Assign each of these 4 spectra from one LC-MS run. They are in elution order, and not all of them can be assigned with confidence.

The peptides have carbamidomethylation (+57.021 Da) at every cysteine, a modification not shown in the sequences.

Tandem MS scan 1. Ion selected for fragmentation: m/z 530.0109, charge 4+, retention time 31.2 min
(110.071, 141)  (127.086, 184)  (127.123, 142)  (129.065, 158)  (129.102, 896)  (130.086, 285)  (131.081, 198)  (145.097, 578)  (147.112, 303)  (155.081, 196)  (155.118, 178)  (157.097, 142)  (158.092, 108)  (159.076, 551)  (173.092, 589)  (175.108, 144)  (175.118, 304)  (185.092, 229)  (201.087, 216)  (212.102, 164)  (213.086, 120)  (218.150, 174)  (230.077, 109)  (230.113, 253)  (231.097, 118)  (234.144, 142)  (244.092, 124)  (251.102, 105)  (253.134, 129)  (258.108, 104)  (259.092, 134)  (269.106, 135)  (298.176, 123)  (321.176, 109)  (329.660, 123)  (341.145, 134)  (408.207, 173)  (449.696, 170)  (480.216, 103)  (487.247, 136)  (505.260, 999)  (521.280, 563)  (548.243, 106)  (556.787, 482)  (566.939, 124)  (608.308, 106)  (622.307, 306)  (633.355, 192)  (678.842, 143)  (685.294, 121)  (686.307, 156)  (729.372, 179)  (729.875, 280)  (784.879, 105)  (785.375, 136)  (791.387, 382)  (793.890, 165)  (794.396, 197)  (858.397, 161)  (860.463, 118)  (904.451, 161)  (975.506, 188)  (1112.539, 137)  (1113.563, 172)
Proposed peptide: ATTGAEETLMHDQVKPSSSK - 99%
Explained peaks: 110.071 H immonium, 129.065 int. GA, 129.102 y1-H2O, 130.086 y1-NH3, 131.081 int. TG-CO, 145.097 a2, 147.112 y1, 155.081 b2-H2O, 157.097 int. PS-CO, 159.076 int. TG, 173.092 b2, 185.092 int. PS, 201.087 int. AE, 212.102 int. TGA-H2O, 213.086 int. ET-H2O, 230.113 int. TGA, 231.097 int. ET, 234.144 y2, 244.092 int. DQ, 253.134 y5^2+, 258.108 int. GAE, 259.092 int. EE, 269.106 int. MH, 321.176 y3, 408.207 y4, 480.216 int. HDQV, 487.247 y5-H2O, 505.260 y5, 556.787 y10^2+, 622.307 y11^2+, 633.355 y6, 678.842 y12^2+, 729.372 y13^2+, 729.875 y13^2+ isotope, 785.375 y14-NH3^2+, 793.890 y14^2+, 794.396 y14^2+ isotope, 975.506 y9

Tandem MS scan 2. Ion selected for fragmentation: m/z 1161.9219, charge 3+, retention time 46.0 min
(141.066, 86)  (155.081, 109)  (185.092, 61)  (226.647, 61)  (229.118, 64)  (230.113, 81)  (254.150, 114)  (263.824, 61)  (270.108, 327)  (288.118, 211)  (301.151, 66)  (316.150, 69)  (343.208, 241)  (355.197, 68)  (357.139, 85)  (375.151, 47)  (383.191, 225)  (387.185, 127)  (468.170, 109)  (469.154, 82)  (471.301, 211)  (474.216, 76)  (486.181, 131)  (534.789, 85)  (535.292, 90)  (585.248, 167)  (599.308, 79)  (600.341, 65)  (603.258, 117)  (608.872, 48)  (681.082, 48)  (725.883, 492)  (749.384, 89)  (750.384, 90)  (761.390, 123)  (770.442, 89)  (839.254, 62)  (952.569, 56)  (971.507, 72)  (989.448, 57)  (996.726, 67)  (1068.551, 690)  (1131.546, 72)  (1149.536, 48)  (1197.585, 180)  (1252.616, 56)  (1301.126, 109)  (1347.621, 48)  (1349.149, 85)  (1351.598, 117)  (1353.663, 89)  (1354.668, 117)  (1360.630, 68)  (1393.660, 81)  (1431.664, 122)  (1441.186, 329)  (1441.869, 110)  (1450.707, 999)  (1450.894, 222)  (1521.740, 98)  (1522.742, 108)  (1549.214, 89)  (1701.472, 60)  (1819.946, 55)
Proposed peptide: GTEVSEPSPPVRDPEGVTQAPGVEPSNGLEKPAR - 90%
Explained peaks: 141.066 b2-H2O, 254.150 int. PGV, 270.108 b3-H2O, 288.118 b3, 301.151 int. TQA, 316.150 int. EVS, 343.208 y3, 355.197 int. EKP, 383.191 int. PEGV, 387.185 b4, 471.301 y4, 474.216 b5, 534.789 y10^2+, 535.292 y10^2+ isotope, 585.248 b6-H2O, 599.308 y11^2+, 600.341 y5, 603.258 b6, 725.883 y14^2+, 761.390 y15^2+, 770.442 y7, 1431.664 b14-NH3

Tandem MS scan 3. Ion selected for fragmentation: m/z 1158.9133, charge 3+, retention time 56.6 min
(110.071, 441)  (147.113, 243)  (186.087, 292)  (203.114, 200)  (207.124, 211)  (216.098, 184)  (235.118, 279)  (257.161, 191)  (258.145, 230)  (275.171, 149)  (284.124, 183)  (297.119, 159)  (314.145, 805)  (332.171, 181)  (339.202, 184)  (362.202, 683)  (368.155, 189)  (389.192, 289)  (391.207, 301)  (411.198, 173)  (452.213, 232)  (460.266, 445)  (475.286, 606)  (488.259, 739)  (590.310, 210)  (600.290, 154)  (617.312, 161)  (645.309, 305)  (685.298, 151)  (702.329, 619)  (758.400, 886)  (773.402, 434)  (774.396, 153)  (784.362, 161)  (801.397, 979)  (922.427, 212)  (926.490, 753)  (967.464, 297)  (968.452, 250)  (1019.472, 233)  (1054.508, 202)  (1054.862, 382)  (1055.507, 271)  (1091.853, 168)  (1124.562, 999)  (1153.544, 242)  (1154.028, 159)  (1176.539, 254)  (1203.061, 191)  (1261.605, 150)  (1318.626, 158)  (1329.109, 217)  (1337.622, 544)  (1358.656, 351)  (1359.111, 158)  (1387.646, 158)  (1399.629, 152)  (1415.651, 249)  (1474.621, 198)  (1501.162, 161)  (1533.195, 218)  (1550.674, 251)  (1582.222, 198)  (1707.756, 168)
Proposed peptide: ANQPPHGVPQLSLYEHFNSPHPTPAPADISQK - 90%
Explained peaks: 110.071 H immonium, 147.113 y1, 186.087 b2, 257.161 y2-H2O, 258.145 y2-NH3, 275.171 y2, 284.124 int. PAD, 297.119 b3-NH3, 314.145 b3, 332.171 int. PPH, 339.202 int. PQL, 362.202 y3, 389.192 int. PPHG, 391.207 int. PHGV, 411.198 b4, 452.213 int. PAPAD, 475.286 y4, 488.259 int. PPHGV, 590.310 y5, 617.312 a6, 645.309 b6, 685.298 b7-NH3, 702.329 b7, 758.400 y7, 773.402 a8, 801.397 b8, 926.490 y9

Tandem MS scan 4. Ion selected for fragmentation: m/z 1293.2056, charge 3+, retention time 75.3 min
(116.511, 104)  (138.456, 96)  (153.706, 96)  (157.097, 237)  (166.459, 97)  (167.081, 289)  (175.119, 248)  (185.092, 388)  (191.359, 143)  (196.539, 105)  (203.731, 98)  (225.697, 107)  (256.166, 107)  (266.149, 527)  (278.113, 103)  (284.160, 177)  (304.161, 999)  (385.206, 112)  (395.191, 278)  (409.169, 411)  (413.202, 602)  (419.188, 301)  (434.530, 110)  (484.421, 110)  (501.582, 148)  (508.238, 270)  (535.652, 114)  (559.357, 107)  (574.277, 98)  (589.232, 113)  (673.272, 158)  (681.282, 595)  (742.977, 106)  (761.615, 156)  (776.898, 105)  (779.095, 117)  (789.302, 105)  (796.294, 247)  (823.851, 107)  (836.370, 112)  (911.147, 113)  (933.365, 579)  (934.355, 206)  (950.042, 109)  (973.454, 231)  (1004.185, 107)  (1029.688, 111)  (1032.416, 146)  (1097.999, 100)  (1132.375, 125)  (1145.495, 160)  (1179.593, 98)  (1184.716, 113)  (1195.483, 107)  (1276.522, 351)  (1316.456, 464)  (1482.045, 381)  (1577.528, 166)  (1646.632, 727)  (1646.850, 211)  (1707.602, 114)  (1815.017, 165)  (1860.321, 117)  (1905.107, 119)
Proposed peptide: [+42.0106]-AEPSVESSSPGGSATSDDHEFDPSADMLVHDFDDER - 60%; alternatively anything else - 40%
Explained peaks: 175.119 y1, 266.149 int. PSV-H2O, 284.160 int. PSV, 304.161 y2, 409.169 b4-H2O, 413.202 int. EPSV, 419.188 y3, 508.238 b5-H2O, 681.282 y5, 823.851 y14^2+, 933.365 y7

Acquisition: Taxonomy: Homo sapiens. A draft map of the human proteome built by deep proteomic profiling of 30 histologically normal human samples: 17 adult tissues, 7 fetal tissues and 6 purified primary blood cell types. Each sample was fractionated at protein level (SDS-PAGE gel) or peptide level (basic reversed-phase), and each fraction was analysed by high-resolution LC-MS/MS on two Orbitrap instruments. Recorded for this sample: clinical group: histologically normal; time: adult; material: CD8+ T cells; extract: basic reversed-phase peptide fractionation; method: basic reversed-phase fractionation, LTQ Orbitrap Elite; fraction: 21. The peptides come from proteins digested with trypsin. MS2 fragmentation method: HCD.